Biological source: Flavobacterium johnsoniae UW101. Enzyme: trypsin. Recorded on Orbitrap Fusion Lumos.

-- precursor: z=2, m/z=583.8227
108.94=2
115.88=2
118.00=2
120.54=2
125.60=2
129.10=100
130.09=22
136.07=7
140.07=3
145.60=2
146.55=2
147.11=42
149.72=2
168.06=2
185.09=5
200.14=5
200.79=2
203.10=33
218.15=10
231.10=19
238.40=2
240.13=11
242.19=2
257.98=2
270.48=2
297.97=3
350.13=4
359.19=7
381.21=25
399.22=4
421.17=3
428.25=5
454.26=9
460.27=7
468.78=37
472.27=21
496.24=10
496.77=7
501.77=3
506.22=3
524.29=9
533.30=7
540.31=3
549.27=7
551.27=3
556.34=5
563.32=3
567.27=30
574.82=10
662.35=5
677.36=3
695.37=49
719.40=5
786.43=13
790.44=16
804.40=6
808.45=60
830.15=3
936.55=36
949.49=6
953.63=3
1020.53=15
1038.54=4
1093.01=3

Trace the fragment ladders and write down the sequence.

The 2+ precursor at m/z 583.8227 corresponds to a neutral mass of 1165.631 Da.

y ladder as read from the C-terminus, with water plus a proton (19.018) as the base:
y1 147.11: +128.09 = K
y2 218.15: +71.04 = A
y3 381.21: +163.06 = Y
y4 496.24: +115.03 = D
y5 567.27: +71.03 = A
y6 695.37: +128.10 = K
y7 808.45: +113.08 = L/I
y8 936.55: +128.10 = K
Remainder from the last y ion to MH+: 230.09 = perhaps E + T (order unknown)

We read the b series from the N-terminus, starting from a proton (1.007):
b2 231.10: +230.09 = perhaps E + T, or M + V (order unknown)
b3 359.19: +128.09 = K
b4 472.27: +113.08 = L/I
b ion 786.43: +314.16 = perhaps K + W (order unknown)
b ion 949.49: +163.06 = Y
b ion 1020.53: +71.04 = A
Delta (MH+ - H2O - last b): 128.10 = K

What the steps support is (230.09 Da)KLKADYAK; they leave the rest open. Mass does not tell L from I, so L stands for either.

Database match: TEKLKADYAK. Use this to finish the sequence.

TE weighs 230.090, for the gap of 230.09.
Total: 1165.634 Da calculated, 1165.631 Da from the precursor.

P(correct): 0.99
Interpreted peaks:
y1-18: 129.10
y7: 808.45
y6: 695.37
y1: 147.11
y8(2+): 468.78
y8: 936.55
a2: 203.10
y5: 567.27
y3: 381.21
y1-17: 130.09
b4: 472.27
b2: 231.10
y7-18: 790.44
b9: 1020.53
b7: 786.43
y2: 218.15
parent-18(2+): 574.82
y4: 496.24
y9-18(2+): 524.29
b4-18: 454.26
y8-17(2+): 460.27
b3: 359.19
y9(2+): 533.30
Imm-Y: 136.07
y5-18: 549.27
b8: 949.49
y2-18: 200.14
internal LKAD: 428.25
internal ADY: 350.13
y6-18: 677.36
internal ADYA: 421.17
b9-18(2+): 501.77
internal KL: 242.19